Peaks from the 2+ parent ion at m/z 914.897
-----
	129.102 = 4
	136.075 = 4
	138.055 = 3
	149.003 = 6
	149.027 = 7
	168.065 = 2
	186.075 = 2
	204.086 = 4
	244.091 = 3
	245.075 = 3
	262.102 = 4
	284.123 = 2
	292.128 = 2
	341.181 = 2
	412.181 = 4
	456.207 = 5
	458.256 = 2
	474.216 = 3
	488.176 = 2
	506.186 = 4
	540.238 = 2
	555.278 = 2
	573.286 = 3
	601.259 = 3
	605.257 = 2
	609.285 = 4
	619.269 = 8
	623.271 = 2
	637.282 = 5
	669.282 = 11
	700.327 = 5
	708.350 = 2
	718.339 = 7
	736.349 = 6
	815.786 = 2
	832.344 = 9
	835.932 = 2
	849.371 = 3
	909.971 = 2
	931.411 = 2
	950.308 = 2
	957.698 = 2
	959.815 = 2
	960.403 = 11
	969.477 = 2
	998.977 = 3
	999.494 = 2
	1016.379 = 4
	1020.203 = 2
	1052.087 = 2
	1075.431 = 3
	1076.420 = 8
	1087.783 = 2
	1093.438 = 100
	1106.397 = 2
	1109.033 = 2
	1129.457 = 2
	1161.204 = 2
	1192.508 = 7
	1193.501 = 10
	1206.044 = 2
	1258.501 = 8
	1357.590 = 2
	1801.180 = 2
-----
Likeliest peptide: YDGSTIVPGEQGAEYQD
Assignment confidence: tentative
Precursor neutral mass: 1827.779 Da
Interpreted peaks: 136.075 -> imm. Y | 244.091 -> y2-H2O | 245.075 -> y2-NH3 | 262.102 -> y2 | 284.123 -> internal PGE | 292.128 -> internal YQ | 412.181 -> internal PGEQ | 506.186 -> b5-H2O | 540.238 -> internal PGEQGA | 609.285 -> a6 | 619.269 -> b6-H2O | 637.282 -> b6 | 708.350 -> a7 | 718.339 -> b7-H2O | 736.349 -> b7 | 1075.431 -> y10-H2O | 1076.420 -> y10-NH3 | 1093.438 -> y10 | 1192.508 -> y11

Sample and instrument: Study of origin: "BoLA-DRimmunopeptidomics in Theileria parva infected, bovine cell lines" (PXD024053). Derived from Bos taurus. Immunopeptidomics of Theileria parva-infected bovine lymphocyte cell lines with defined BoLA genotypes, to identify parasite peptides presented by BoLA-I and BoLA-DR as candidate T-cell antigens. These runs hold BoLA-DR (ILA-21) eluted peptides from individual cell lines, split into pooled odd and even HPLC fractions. The analysis was done without digesting the sample with a protease.